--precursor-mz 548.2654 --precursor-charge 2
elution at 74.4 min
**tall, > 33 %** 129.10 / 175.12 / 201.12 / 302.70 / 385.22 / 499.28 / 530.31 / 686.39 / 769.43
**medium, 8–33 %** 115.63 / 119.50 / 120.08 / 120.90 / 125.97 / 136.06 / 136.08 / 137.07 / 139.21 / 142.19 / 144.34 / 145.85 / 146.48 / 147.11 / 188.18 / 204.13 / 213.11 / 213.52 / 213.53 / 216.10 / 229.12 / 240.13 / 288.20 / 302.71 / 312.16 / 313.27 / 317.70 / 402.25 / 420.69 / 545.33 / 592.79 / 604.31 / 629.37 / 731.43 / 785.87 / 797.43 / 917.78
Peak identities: 175.12 = y1; 201.12 = a2; 229.12 = b2; 288.20 = y2; 312.16 = b3-H3PO4; 385.22 = y3-NH3; 402.25 = y3; 499.28 = p-H3PO4++; 530.31 = y4; 629.37 = y5; 686.39 = y6; 769.43 = y7-H3PO4
Candidate sequences:
1. DLT(ph)GVQNLR [99%]
Elemental formula: C42H75N14O18P
Calculated mass: 1094.5121 Da
Mass error: +3.7 ppm
Matched intensity: 47%
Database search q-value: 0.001
Protein: Spectrin alpha chain, non-erythrocytic 1 (SPTAN1, Q13813)
Species: Homo sapiens
Measured neutral mass: 1094.516 Da
Residues whose order the peaks leave open: D1-L2

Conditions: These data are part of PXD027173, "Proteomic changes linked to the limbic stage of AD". The sample analysed here came from Homo sapiens. Proteins were cut into peptides with trypsin. Instrument: Q Exactive HF; fragmentation: HCD.